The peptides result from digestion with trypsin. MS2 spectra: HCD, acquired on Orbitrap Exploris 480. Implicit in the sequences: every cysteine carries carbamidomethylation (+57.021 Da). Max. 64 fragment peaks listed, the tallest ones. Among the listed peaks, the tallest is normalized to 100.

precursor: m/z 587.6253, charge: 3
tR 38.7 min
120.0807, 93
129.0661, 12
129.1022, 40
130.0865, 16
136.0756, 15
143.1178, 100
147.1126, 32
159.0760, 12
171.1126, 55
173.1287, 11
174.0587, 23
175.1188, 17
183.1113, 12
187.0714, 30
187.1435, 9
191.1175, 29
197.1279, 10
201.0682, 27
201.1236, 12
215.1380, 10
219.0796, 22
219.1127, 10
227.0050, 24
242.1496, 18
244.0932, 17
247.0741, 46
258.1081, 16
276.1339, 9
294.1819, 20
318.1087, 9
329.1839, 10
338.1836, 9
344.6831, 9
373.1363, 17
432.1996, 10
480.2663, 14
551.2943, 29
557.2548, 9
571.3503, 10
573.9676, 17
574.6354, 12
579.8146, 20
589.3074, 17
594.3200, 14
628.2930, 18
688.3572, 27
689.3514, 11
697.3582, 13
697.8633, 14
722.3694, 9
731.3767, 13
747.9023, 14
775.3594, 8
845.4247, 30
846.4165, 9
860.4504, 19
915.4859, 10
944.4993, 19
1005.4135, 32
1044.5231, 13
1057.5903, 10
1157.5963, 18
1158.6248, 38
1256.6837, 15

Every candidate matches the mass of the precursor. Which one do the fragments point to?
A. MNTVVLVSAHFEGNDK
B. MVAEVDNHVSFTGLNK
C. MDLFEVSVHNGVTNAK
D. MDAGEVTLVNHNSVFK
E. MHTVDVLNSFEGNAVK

Result: D, MDAGEVTLVNHNSVFK. Matched b and y fragment ions: 2 for A, 1 for B, 2 for C, 13 for D and 2 for E.

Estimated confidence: 99%
Ions assigned: F immonium 120.0807 | b2 247.0741 | y1-H2O 129.1022 | y10 1158.6248 | y1 147.1126 | y7 845.4247 | a2 219.0796 | y2 294.1819 | y10^2 579.8146 | y8 944.4993 | internal DAG 244.0932 | internal DAGE 373.1363 | internal AGE 258.1081 | y1-NH3 130.0865 | y5 594.3200 | y6 731.3767 | y3^2 197.1279 | y9 1057.5903 | b3 318.1087 | y13^2 722.3694